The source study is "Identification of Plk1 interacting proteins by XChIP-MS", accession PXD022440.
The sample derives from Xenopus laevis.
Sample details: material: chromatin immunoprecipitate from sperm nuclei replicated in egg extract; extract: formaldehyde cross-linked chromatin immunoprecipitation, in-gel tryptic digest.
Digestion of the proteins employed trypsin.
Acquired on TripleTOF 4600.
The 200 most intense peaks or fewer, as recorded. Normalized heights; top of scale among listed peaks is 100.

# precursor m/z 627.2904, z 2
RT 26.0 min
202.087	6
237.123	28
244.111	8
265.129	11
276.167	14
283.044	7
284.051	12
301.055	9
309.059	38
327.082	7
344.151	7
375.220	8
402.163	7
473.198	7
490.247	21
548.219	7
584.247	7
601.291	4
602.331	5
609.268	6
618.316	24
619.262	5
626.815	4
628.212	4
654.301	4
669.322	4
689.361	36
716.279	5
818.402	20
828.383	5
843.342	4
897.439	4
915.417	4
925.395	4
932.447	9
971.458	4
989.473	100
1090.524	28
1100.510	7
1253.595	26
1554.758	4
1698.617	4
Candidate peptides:
1) YTGNEAQDVEK [99%]
Theoretical neutral mass: 1252.5572 Da
Explained intensity: 57%
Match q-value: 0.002
Protein: NADH dehydrogenase [ubiquinone] 1 alpha subcomplex subunit 10, mitochondrial (ndufa10.L, A0A8J1LSD2)
Position in protein: 308-318
Stretches of unproven order: V9-K11
Explained peaks: 375.220 is y3, 490.247 is y4, 618.316 is y5, 689.361 is y6, 818.402 is y7, 932.447 is y8, 989.473 is y9, 1090.524 is y10, 601.291 is y5-NH3, 915.417 is y8-NH3, 971.458 is y9-H2O, 237.123 is a2, 344.151 is int(DVE), 402.163 is int(TGNE)